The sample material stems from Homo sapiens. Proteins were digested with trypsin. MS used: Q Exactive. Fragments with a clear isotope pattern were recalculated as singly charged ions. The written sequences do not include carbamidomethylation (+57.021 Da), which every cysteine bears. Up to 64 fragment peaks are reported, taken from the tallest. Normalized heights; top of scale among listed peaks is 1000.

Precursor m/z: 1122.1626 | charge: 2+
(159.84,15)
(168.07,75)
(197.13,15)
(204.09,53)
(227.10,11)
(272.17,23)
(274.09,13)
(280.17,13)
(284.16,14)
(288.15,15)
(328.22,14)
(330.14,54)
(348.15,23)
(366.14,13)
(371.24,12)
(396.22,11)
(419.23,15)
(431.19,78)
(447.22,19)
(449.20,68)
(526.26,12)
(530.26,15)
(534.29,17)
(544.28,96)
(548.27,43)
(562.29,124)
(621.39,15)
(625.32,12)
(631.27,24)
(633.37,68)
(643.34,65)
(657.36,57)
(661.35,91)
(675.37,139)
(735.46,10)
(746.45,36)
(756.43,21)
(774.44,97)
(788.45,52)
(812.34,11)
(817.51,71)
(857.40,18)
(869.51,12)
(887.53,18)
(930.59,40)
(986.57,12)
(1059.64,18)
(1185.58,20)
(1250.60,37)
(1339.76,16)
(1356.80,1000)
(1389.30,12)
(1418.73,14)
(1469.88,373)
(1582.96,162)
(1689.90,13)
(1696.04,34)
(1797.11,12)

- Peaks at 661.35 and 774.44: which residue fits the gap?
  Gap 113.09: leucine or isoleucine (L/I), residue mass 113.08.

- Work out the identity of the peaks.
  197.13 = b2, 272.17 = y2, 284.16 = b3, 328.22 = int. TLI, 330.14 = int. PSY-H2O, 348.15 = int. PSY, 371.24 = y3, 419.23 = a4, 447.22 = b4, 449.20 = int. PSYT, 530.26 = b5-H2O, 548.27 = b5, 562.29 = int. PSYTL, 621.39 = y5, 643.34 = b6-H2O, 661.35 = b6, 675.37 = int. PSYTLI, 735.46 = y13 2+, 746.45 = a7, 756.43 = b7-H2O, 774.44 = b7, 817.51 = y7, 869.51 = b8-H2O, 887.53 = b8, 930.59 = y8, 986.57 = b18 2+, 1059.64 = y9, 1339.76 = y12-NH3, 1356.80 = y12, 1469.88 = y13, 1582.96 = y14, 1696.04 = y15, 1797.11 = y16

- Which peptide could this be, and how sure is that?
  VPSYTLILPSLELPVLHVPR
Estimated confidence: confident

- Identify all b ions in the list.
  b2, b3, b4, b5, b6, b7, b8 and b18.

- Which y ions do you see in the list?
  y2, y3, y5, y7, y8, y9, y12, y13, y14, y15 and y16.